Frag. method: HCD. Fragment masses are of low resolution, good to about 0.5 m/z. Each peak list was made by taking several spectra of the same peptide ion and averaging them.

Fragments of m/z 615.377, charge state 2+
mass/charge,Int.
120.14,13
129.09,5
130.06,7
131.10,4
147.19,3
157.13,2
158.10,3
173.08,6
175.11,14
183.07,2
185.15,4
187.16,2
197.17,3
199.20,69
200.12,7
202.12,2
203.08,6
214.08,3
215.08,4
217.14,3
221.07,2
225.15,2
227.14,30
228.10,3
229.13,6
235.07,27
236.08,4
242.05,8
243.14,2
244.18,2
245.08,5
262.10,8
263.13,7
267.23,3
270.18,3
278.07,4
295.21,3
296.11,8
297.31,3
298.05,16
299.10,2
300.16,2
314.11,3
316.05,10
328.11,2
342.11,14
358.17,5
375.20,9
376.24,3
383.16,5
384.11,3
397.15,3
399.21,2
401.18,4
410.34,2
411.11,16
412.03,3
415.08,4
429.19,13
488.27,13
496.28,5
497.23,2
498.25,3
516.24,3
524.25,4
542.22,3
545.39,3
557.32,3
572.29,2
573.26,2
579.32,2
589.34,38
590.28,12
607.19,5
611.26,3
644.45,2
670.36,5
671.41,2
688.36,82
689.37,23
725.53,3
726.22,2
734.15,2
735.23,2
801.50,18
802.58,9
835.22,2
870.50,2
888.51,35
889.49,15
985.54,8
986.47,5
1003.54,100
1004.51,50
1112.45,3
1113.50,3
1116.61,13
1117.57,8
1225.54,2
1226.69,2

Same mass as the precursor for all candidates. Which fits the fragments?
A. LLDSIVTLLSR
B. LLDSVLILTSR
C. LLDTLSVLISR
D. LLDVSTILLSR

Answer: A

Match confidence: high, 99%
Annotation:
  157.13 y1-H2O
  158.10 y1-NH3
  175.11 y1
  199.20 a2
  227.14 b2
  244.18 y2-H2O
  245.08 y2-NH3
  262.10 y2
  314.11 a3
  342.11 b3
  358.17 y3-NH3
  375.20 y3
  376.24 y3 13C
  411.11 b4-H2O
  412.03 b4-H2O 13C
  429.19 b4
  488.27 y4
  524.25 b5-H2O
  542.22 b5
  572.29 y5-NH3
  589.34 y5
  590.28 y5 13C
  670.36 y6-H2O
  688.36 y6
  689.37 y6 13C
  801.50 y7
  802.58 y7 13C
  870.50 y8-H2O
  888.51 y8
  889.49 y8 13C
  985.54 y9-H2O
  1003.54 y9
  1004.51 y9 13C
  1116.61 y10
  1117.57 y10 13C